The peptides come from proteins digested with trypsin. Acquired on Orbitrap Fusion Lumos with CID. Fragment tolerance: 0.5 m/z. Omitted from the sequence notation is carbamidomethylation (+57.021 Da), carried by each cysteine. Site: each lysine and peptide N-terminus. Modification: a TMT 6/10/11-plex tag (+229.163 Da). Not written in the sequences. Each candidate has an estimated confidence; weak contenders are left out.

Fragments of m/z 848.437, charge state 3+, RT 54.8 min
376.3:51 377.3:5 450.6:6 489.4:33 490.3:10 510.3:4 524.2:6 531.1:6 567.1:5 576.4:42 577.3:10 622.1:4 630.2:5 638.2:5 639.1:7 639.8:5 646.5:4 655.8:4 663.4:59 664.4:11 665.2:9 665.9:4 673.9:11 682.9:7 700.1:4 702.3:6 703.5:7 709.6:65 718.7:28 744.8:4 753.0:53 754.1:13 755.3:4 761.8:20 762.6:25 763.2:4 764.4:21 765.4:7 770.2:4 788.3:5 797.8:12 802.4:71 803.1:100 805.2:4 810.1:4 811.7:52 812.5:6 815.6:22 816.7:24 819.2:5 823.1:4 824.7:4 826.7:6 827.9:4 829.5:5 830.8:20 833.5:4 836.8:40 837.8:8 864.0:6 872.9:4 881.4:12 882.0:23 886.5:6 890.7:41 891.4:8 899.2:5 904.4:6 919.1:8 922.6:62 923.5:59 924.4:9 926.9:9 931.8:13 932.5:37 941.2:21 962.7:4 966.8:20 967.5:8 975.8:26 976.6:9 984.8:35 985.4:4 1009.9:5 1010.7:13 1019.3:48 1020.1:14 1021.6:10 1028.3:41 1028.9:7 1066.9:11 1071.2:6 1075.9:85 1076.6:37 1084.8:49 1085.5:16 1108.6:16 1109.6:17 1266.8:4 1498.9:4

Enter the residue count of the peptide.
22 residues long.

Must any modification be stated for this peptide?
No modification to report.

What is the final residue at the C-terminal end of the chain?
Lysine (K)

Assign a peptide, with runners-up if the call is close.
EATHSSGFSGSSASVASTSSIK - confident, 99%

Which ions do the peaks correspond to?
376.3 → y1
489.4 → y2
576.4 → y3
663.4 → y4
764.4 → y5
922.6 → y7
1021.6 → y8
1108.6 → y9
1266.8 → y11
823.1 → y15(2+)
682.9 → b12(2+)
718.7 → b13(2+)
761.8 → b14(2+)
811.7 → b15(2+)
890.7 → b17(2+)
941.2 → b18(2+)
984.8 → b19(2+)
1028.3 → b20(2+)
1084.8 → b21(2+)
646.5 → y4-NH3
833.5 → y6-H2O
673.9 → b12-H2O(2+)
709.6 → b13-H2O(2+)
753.0 → b14-H2O(2+)
802.4 → b15-H2O(2+)
975.8 → b19-H2O(2+)
881.4 → b7-H2O or b17-H2O(2+)
377.3 → y1 M+1
490.3 → y2 M+1
577.3 → y3 M+1
664.4 → y4 M+1
765.4 → y5 M+1

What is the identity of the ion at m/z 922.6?
m/z: 922.6 | Ion: y7 | Description: the last 7 residues (ASTSSIK), charge 1+